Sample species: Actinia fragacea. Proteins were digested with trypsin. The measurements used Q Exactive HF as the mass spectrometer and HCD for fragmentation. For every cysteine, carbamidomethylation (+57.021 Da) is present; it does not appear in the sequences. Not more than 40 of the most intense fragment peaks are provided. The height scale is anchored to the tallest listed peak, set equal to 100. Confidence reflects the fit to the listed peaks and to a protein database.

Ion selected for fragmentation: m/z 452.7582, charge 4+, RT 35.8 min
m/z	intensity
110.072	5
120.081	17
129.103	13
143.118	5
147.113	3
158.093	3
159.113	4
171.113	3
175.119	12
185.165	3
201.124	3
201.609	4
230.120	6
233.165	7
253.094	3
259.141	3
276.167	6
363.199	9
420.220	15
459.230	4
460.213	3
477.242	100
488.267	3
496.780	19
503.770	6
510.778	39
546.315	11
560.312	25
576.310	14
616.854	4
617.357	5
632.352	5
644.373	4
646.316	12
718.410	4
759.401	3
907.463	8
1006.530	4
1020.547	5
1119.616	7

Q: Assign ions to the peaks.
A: 175.119 (y(1) +R), 276.167 (y(2) +T), 363.199 (y(3) +S), 420.220 (y(4) +G), 477.242 (y(5) +G), 576.310 (y(6) +V), 171.113 (b(2) +LG), 907.463 (b(8)), 1020.547 (b(9) +I), 510.778 (b(9)^2+), 1119.616 (b(10) +V), 560.312 (b(10)^2+), 616.854 (b(11)^2+ +L), 158.093 (y(1)-NH3), 259.141 (y(2)-NH3), 201.609 (y(4)-H2O^2+), 459.230 (y(5)-H2O), 460.213 (y(5)-NH3), 230.120 (y(5)-H2O^2+), 143.118 (a(2)), 253.094 (int HD), 110.072 (H immonium), 617.357 (b(11)^2+ isotope)

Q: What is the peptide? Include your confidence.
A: LGKNEIHDIVLVGGSTR (99%)

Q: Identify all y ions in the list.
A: y1, y2, y3, y4, y5 and y6.

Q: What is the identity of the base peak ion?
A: mz=477.242; ion=y(5); description=the last 5 residues (GGSTR), charge 1+

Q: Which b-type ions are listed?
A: b2, b8, b9, b10 and b11.